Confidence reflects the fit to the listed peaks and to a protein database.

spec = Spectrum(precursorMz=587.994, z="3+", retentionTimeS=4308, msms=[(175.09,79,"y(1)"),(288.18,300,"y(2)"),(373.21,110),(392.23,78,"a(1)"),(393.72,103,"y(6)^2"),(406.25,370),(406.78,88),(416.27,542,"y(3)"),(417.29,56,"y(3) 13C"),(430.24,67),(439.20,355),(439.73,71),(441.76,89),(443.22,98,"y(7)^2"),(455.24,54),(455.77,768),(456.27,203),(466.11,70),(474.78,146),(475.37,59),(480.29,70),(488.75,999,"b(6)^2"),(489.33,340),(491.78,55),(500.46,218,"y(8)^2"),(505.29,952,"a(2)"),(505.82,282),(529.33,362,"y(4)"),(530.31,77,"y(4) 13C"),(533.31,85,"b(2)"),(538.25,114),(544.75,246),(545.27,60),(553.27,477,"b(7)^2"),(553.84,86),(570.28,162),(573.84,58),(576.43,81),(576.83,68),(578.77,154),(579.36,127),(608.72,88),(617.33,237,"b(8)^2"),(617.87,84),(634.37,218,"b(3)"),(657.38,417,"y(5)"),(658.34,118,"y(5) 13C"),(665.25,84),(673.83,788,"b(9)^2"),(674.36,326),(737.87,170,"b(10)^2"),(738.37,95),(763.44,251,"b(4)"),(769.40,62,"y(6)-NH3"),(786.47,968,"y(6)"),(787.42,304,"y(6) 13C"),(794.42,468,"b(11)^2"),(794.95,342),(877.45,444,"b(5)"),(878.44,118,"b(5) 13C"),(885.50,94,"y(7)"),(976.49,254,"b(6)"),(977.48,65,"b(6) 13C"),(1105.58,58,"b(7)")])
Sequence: [TMTpro]-DLTENVEQLQIR 99%
Mods: a TMTpro tag on the N-terminus
Calculated mass: 1760.9593 Da
Bonds covered: 10 of 11
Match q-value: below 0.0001
Neutral mass: 1760.960 Da

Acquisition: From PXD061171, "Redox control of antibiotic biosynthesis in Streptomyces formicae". Organism(s): Streptomyces formicae. Recorded for this sample: material: whole-cell biomass; medium: SFM agar; time: 5 days growth. The protease here was trypsin. Acquired on Orbitrap Eclipse with CID. Fragment tolerance: 0.5 m/z.